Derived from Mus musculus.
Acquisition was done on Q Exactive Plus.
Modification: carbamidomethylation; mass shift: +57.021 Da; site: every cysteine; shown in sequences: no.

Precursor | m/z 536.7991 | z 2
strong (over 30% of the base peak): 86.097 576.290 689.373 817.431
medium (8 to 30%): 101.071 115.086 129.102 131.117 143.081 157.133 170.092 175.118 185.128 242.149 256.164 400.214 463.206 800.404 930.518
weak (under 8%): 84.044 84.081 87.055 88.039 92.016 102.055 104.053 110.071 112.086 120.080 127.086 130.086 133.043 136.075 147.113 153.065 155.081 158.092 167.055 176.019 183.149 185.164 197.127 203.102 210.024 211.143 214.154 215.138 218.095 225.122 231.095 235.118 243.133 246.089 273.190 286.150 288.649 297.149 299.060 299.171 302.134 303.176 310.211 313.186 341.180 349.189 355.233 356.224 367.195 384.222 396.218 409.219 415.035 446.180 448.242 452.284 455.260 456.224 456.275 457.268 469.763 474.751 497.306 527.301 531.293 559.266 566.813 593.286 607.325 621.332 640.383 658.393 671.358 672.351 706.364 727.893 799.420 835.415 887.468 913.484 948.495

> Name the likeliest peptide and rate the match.
AALQLLCQR
Confidence: 0.99
Other candidates: n/a

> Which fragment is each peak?
* 175.118 = y1
* 303.176 = y2
* 463.206 = y3
* 576.290 = y4
* 288.649 = y4++
* 689.373 = y5
* 817.431 = y6
* 409.219 = y6++
* 930.518 = y7
* 143.081 = b2
* 256.164 = b3
* 384.222 = b4
* 497.306 = b5
* 158.092 = y1-NH3
* 286.150 = y2-NH3
* 446.180 = y3-NH3
* 559.266 = y4-NH3
* 672.351 = y5-NH3
* 800.404 = y6-NH3
* 913.484 = y7-NH3
* 367.195 = b4-NH3
* 115.086 = a2
* 356.224 = a4
* 157.133 = internal-AL-CO
* 185.128 = internal-AL
* 214.154 = internal-LQ-CO
* 242.149 = internal-LQ
* 313.186 = internal-ALQ
* 355.233 = internal-LQL
* 84.044 = imm. Q-NH3
* 86.097 = imm. L/I
* 101.071 = imm. Q
* 112.086 = imm. R-NH3
* 133.043 = imm. C(cam)

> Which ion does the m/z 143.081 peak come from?
The m/z 143.081 peak is b2, meaning the first 2 residues (AA), charge 1+.

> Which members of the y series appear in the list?
y1, y2, y3, y4, y5, y6 and y7.